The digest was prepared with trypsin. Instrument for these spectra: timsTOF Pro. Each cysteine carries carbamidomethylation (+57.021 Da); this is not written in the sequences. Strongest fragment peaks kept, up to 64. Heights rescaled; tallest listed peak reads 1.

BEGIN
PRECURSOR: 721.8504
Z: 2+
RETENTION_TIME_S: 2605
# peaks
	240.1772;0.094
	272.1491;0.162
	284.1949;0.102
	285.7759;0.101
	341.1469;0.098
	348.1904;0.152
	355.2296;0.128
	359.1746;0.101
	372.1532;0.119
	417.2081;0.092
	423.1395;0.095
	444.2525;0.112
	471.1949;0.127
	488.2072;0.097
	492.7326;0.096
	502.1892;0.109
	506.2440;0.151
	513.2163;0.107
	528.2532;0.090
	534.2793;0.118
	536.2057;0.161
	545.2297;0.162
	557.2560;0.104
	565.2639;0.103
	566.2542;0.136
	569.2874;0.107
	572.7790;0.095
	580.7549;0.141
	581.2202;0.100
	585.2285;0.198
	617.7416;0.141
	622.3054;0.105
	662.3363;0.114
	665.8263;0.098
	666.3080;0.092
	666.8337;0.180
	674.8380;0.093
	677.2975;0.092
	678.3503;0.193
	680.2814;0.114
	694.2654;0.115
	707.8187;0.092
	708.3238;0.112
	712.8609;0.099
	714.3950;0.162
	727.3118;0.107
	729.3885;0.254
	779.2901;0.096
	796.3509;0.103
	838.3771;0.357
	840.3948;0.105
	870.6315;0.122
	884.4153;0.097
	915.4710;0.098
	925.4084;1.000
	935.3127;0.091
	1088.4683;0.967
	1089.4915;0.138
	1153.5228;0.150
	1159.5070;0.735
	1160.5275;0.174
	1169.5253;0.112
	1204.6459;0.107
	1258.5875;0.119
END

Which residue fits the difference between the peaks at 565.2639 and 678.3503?
Taking the difference yields 113.0864, in agreement with leucine or isoleucine (L/I), residue mass 113.0841.

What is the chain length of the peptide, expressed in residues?
12 residues long.

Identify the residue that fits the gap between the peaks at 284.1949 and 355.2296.
Gap 71.0347: alanine (A), residue mass 71.0371.

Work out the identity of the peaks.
{"925.4084": "y(7)", "1088.4683": "y(8)", "1159.5070": "y(9)", "838.3771": "y(6)", "678.3503": "y(5)", "355.2296": "b(4)", "565.2639": "y(4)", "284.1949": "b(3)"}

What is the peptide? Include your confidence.
LAVAYSCLDFQR, probability 0.99